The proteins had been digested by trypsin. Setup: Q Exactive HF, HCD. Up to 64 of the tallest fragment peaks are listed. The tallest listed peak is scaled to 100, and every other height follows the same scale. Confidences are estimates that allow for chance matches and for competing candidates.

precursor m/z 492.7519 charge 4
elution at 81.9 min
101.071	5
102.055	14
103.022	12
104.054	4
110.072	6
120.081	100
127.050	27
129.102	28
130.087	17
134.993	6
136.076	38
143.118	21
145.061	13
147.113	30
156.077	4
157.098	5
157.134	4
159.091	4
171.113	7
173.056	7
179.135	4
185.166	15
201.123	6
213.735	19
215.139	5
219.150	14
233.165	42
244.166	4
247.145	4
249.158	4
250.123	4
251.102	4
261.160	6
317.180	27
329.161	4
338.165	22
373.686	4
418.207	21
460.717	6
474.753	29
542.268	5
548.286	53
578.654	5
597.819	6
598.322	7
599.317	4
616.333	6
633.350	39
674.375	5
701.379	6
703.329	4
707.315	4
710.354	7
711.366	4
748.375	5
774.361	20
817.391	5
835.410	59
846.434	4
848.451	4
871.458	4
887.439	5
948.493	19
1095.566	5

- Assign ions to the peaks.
  120.08: F immonium, 835.41: y7, 548.29: y9 2+, 233.17: int. FI-CO, 633.35: y5, 147.11: y1, 474.75: y8 2+, 129.10: y1-H2O, 317.18: y5 2+, 143.12: int. GL-CO, 418.21: y7 2+, 774.36: b8, 948.49: y8, 130.09: y1-NH3, 219.15: int. VF-CO, 145.06: a2, 171.11: int. GL, 598.32: y10 2+ iso1, 173.06: b2, 201.12: int. IS, 616.33: y5-NH3, 261.16: int. FI, 597.82: y10 2+, 1095.57: y9, 748.38: y6, 817.39: y7-H2O, 703.33: b7, 104.05: M immonium, 599.32: y16 3+, 250.12: y2, 247.15: int. VF

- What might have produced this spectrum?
  1) GDGM[Oxidation]RGLAVFISDIRNCK (0.99)

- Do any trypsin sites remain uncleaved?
  2 skipped, after R5 and R15.